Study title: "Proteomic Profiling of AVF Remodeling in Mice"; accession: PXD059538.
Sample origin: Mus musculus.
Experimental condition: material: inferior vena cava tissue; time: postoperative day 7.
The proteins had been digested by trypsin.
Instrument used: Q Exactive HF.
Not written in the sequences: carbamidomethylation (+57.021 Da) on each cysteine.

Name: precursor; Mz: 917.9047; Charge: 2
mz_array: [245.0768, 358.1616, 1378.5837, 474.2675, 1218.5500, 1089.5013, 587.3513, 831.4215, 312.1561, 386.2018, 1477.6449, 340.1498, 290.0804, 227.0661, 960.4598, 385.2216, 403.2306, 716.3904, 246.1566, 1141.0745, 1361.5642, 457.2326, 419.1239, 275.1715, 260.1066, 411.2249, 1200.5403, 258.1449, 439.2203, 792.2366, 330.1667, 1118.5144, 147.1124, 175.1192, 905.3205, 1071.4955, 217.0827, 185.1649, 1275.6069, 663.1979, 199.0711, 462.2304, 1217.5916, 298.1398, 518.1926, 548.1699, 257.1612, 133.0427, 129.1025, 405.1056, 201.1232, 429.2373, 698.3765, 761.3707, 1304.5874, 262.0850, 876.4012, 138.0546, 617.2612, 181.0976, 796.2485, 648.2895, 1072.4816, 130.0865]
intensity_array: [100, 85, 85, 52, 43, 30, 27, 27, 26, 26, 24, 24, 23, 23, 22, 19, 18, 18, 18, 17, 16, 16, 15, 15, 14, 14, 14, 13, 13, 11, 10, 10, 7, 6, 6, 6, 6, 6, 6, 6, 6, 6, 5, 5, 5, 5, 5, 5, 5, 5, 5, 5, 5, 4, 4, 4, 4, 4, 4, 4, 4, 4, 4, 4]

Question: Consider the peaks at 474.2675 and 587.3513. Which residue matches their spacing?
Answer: The interval measures 113.0838 and matches leucine or isoleucine (L/I), residue mass 113.0841.

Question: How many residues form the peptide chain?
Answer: A total of 15 residues.

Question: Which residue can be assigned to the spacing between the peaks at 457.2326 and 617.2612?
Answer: Taking the difference yields 160.0286, in agreement with cysteine (C) with carbamidomethylation, residue mass 160.0306.

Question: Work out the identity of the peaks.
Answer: 129.1025 is y1-H2O; 130.0865 is y1-NH3; 133.0427 is imm C(cam); 147.1124 is y1; 217.0827 is a2; 227.0661 is b2-H2O; 245.0768 is b2; 257.1612 is y2-H2O; 258.1449 is y2-NH3; 260.1066 is int(VC); 262.0850 is int(CE-CO); 275.1715 is y2; 290.0804 is int(CE); 330.1667 is a3; 340.1498 is b3-H2O; 358.1616 is b3; 385.2216 is y3-H2O; 386.2018 is y3-NH3; 403.2306 is y3; 419.1239 is int(CEE); 429.2373 is a4; 439.2203 is b4-H2O; 457.2326 is b4; 474.2675 is y4; 518.1926 is int(VCEE); 548.1699 is int(CEEE); 587.3513 is y5; 617.2612 is b5; 716.3904 is y6; 831.4215 is y7; 960.4598 is y8; 1071.4955 is y9-H2O; 1072.4816 is y9-NH3; 1089.5013 is y9; 1200.5403 is y10-H2O; 1218.5500 is y10; 1378.5837 is y11; 1477.6449 is y12

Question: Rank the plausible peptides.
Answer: EDIVCEEEDELAQQK
Reliability: 0.99
Close rivals: nothing close

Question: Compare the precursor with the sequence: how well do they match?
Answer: A theoretical m/z of 917.9042 puts the error at +0.5 ppm.

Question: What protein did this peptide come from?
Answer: Seminal vesicle secretory protein 3A (Svs3a, F2Z472), residues 94 to 108; number of other genes with the same peptide: 1.

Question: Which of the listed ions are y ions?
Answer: y1, y2, y3, y4, y5, y6, y7, y8, y9, y10, y11 and y12.

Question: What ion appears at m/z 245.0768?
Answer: Identity of m/z 245.0768: b2 - the first 2 residues (ED), charge 1+.